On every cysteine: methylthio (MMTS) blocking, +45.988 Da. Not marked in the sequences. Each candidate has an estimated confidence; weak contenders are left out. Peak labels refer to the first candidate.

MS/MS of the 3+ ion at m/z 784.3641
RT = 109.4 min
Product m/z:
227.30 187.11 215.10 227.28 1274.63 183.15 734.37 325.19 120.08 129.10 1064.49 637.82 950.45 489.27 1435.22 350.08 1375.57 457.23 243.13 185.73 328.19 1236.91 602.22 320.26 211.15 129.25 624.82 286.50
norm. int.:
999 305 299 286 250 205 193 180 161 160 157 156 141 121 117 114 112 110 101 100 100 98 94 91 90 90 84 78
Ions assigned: 187.11: a2 | 215.10: b2 | 1274.63: y13 | 734.37: y8 | 325.19: PLN internal | 129.10: y1-H2O | 1064.49: y11 | 637.82: y13^2+ | 950.45: y10 | 489.27: y5 | 350.08: EAC internal | 457.23: b4 | 328.19: b3
Possible sequences:
* DVLEACEASIPLNSEGSTPSSAK (prob. 0.90)
Modifications: only the fixed ones
Precursor error: +1.5 ppm
Backbone bonds with an ion: 8 of 22
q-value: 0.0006
Residues the ladder does not order: D1-V2, A5-I10, P11-L12, S14-E15, G16-T18, P19-K23

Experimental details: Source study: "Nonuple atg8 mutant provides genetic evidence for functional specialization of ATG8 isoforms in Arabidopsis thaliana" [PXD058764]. Sample species: Arabidopsis thaliana. Experimental condition: strain: Col-0; material: seedlings, 7-day-old; extract: streptavidin pull-down of biotinylated proteins, on-bead trypsin digest. The protease used was trypsin. Instrument and fragmentation method: Orbitrap Exploris 480, HCD.